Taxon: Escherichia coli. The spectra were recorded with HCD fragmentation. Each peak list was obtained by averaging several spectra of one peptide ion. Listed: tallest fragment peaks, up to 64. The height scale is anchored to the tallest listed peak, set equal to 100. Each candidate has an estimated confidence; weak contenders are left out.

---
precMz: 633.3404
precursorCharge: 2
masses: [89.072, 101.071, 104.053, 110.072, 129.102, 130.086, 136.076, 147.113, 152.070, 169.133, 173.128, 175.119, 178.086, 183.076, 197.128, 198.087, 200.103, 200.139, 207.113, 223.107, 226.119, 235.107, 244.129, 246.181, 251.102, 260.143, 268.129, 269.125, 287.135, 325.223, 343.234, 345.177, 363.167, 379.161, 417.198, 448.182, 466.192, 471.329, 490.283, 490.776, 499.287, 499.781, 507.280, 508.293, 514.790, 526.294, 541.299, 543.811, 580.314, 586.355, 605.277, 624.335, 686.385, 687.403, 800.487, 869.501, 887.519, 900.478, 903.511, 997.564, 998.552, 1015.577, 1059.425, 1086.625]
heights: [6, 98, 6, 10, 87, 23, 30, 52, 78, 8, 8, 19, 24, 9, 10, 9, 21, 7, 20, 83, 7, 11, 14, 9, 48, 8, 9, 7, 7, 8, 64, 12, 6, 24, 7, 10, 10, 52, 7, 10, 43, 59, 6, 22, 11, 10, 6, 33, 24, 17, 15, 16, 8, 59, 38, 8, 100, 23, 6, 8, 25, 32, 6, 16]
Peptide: YSQSGTPVVTVK
Posterior probability: 0.90
Elemental formula: C56H92N14O19
Monoisotopic mass: 1264.6663 Da
Intensity explained: 55%
Residues the ladder does not order: Y1-S2, G5-T10
Peak assignments: 147.113 y1, 246.181 y2, 800.487 y8, 887.519 y9, 1015.577 y10, 508.293 y10++, 251.102 b2, 379.161 b3, 466.192 b4, 129.102 y1-H2O, 130.086 y1-NH3, 869.501 y9-H2O, 997.564 y10-H2O, 998.552 y10-NH3, 499.287 y10-H2O++, 499.781 y10-NH3++, 448.182 b4-H2O, 223.107 a2, 624.335 parent-H2O++, 169.133 internal-PV-CO, 197.128 internal-PV, 101.071 Q immonium, 136.076 Y immonium